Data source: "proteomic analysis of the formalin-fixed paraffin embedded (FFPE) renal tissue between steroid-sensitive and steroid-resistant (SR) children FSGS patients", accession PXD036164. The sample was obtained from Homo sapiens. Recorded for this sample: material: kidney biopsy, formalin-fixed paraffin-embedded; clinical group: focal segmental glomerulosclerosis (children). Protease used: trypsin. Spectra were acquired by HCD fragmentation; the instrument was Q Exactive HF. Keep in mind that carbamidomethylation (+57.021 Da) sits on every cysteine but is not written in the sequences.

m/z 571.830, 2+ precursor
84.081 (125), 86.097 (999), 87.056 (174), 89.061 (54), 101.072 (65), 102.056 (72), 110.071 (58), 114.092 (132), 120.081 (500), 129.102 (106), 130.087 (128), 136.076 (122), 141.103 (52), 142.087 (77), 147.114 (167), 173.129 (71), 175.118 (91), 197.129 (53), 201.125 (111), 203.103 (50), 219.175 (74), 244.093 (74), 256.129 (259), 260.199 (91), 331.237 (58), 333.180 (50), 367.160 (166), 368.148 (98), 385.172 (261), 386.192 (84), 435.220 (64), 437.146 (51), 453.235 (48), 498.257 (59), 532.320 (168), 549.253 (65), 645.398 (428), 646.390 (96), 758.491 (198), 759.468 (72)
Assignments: 147.114 y1 | 260.199 y2 | 331.237 y3 | 532.320 y5 | 645.398 y6 | 758.491 y7 | 142.087 b1 | 256.129 b2 | 385.172 b3 | 498.257 b4 | 129.102 y1-H2O | 130.087 y1-NH3 | 367.160 b3-H2O | 368.148 b3-NH3 | 114.092 a1 | 173.129 internal LS-CO | 201.125 internal LS | 244.093 internal NE | 84.081 imm. K-NH3 | 86.097 imm. L/I | 87.056 imm. N | 102.056 imm. E
First choice: (fo)-INEILSNALK
Reliability: probable
Modified residues: formylation on the N-terminus | Theoretical neutral mass: 1141.6343 Da | Share of listed intensity explained: 71% | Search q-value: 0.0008 | Protein match: Heterogeneous nuclear ribonucleoprotein M (HNRNPM, P52272) | Neutral mass: 1141.645 Da